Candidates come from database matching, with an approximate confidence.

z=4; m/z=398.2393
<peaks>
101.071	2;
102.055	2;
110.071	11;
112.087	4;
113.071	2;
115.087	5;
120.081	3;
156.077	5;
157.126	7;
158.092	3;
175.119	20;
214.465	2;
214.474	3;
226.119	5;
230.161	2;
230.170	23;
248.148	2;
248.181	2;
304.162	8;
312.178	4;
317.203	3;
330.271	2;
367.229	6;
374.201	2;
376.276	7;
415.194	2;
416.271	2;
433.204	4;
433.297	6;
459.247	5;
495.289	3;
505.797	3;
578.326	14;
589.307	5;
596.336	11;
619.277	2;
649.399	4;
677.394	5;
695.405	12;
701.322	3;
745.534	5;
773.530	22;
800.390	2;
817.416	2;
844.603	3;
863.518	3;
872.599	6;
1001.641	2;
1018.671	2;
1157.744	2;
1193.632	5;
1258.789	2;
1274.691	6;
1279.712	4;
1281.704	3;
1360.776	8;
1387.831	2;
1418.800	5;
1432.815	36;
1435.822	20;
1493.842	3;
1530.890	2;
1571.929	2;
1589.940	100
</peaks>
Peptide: [+229.1629]-SVK[+229.1629]VEREER
Assignment confidence: 99%
Also possible: -
Elemental formula: C62[13C]8H122N18[15N]2O21
Calculated monoisotopic mass: 1588.9302 Da
Precursor mass error: -1.4 ppm
Matched intensity: 48%
Cleavages seen: 8 of 8
Protein match: Palmdelphin (PALMD, Q9NP74)
Protein positions: 123-131
Species: Homo sapiens
Neutral mass: 1588.928 Da
Matched peaks: 175.12 y1 | 304.16 y2 | 433.20 y3 | 589.31 y4 | 817.42 y6 | 317.20 b1 | 416.27 b2 | 773.53 b3 | 872.60 b4 | 1001.64 b5 | 1157.74 b6 | 158.09 y1-NH3 | 415.19 y3-H2O | 701.32 y5-NH3 | 800.39 y6-NH3 | 745.53 a3 | 844.60 a4 | 1589.94 precursor | 102.06 imm. E | 112.09 imm. R-NH3 | 230.17 intact tag

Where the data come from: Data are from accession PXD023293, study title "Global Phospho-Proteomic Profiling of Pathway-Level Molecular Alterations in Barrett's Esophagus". The sample originates from Homo sapiens. Recorded for this sample: material: esophageal biopsy; multiplexed: Barrett's esophagus, paired adjacent normal and non-Barrett's control biopsies. The digest was prepared with trypsin. Note that the instrument was Q Exactive HF-X. These are deconvoluted peaks, so an ion of higher charge, the precursor included, can appear at its 1+ m/z.